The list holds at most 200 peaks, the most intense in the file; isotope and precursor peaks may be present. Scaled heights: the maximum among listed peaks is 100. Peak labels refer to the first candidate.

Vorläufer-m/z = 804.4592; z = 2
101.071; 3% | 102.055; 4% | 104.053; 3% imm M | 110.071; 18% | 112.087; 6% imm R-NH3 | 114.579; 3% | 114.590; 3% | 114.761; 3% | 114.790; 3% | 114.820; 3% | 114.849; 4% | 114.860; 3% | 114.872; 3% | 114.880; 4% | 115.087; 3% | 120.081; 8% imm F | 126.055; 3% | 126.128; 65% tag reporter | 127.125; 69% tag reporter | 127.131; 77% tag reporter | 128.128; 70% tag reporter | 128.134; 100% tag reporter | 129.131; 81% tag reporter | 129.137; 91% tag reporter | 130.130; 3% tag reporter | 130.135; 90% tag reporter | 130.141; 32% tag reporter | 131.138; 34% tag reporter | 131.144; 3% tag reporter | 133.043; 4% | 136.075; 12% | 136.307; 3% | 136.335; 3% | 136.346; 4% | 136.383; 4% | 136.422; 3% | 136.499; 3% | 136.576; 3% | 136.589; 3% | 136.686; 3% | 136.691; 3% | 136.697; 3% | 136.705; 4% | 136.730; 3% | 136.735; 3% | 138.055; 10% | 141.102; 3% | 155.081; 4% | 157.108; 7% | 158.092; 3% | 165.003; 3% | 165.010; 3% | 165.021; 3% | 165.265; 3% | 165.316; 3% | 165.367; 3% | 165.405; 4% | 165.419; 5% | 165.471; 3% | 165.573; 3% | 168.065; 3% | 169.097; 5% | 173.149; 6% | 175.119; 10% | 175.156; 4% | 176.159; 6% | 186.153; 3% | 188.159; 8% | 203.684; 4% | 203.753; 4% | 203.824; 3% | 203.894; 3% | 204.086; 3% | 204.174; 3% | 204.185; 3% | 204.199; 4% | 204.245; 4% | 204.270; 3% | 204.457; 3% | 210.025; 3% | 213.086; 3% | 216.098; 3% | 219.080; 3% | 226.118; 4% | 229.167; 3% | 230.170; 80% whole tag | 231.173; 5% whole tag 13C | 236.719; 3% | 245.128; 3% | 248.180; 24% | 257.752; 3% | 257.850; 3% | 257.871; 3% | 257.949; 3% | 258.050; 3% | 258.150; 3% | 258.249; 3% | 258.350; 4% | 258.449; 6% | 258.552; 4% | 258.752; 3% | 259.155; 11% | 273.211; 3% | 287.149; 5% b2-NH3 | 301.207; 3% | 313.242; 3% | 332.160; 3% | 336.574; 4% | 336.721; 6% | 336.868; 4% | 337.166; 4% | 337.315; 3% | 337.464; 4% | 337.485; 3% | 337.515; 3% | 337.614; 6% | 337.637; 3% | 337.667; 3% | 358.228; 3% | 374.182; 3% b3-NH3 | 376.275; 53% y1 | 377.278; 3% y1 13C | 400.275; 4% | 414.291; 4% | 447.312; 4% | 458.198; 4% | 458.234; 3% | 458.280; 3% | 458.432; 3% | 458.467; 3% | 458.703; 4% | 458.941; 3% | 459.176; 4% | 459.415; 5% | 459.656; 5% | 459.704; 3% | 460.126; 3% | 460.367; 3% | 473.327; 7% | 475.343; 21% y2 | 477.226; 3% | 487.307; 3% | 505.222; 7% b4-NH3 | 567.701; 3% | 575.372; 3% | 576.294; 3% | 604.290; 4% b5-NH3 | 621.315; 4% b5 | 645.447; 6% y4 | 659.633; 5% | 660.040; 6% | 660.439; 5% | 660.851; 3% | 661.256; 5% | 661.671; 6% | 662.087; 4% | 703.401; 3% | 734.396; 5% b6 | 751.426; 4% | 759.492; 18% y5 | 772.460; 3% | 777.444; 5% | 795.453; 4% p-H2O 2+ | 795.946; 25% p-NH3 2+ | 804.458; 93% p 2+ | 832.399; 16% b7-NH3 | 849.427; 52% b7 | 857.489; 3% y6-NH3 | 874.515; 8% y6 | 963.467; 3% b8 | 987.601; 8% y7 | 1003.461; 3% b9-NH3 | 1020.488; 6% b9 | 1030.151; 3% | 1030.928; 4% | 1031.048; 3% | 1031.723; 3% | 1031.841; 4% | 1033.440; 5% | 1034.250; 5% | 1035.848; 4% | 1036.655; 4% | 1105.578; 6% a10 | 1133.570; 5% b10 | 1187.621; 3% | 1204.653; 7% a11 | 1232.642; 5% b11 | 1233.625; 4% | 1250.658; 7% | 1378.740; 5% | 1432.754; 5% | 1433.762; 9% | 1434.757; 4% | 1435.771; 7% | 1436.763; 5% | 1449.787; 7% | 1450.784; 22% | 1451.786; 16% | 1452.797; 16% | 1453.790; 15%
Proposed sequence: RFSMVIDNGIVK(+229.16) [confident]
PTMs: a TMT 6/10/11-plex tag on K12 | Formula: C69[13C]4H123N18[15N]O19S | Backbone bonds with an ion: 7 of 11 | Species: Mus musculus | Residues the ladder does not order: R1-V5

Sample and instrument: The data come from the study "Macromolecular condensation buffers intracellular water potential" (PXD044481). This one is from Mus musculus. Recorded for this sample: material: primary lung fibroblasts; tmt channels: control, hypoosmotic, hyperosmotic, low temperature, high temperature (duplicates) mixed in one run. Cleavage enzyme: trypsin. Fragmentation by HCD; spectra measured on Q Exactive.